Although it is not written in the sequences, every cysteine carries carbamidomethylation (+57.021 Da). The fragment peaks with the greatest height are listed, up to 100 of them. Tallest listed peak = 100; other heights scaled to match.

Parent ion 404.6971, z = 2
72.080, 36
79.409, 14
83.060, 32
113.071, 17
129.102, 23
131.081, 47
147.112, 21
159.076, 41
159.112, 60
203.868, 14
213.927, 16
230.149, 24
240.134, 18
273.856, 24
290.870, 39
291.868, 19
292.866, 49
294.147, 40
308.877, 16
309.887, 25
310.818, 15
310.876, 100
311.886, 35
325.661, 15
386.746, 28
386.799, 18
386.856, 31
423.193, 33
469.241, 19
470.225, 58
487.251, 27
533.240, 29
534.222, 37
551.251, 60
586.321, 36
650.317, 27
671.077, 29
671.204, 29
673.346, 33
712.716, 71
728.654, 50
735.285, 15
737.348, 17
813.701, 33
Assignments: 147.11 is y(1) | 294.15 is y(2) | 423.19 is y(3) | 551.25 is y(4) | 650.32 is y(5) | 325.66 is y(5)^2+ | 737.35 is y(6) | 159.08 is b(2) | 129.10 is y(1)-H2O | 487.25 is y(4)-CH4SO | 533.24 is y(4)-H2O | 534.22 is y(4)-NH3 | 586.32 is y(5)-CH4SO | 673.35 is y(6)-CH4SO | 240.13 is b(3)-H2O | 131.08 is a(2) | 230.15 is a(3) | 72.08 is V immonium
Best candidate: ASVQEM(+15.99)K
Match confidence: high, 99%
Modified residues: oxidation on M6 | Molecular formula: C32H57N9O13S | Theoretical neutral mass: 807.3797 Da | Share of listed intensity explained: 40% | Backbone bonds with an ion: 6 of 6 | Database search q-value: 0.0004 | Protein: Thylakoid lumenal 29 kDa protein (KIW84_022219, A0A9D4YA34) | Location: 254-260

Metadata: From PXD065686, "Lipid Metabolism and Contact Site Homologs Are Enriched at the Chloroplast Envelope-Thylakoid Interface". This one is from Lathyrus oleraceus. The sample: material: chloroplast membrane fraction; extract: sucrose gradient membrane fraction, in-gel tryptic digest. Protease used: trypsin. The instrument used was Orbitrap Eclipse.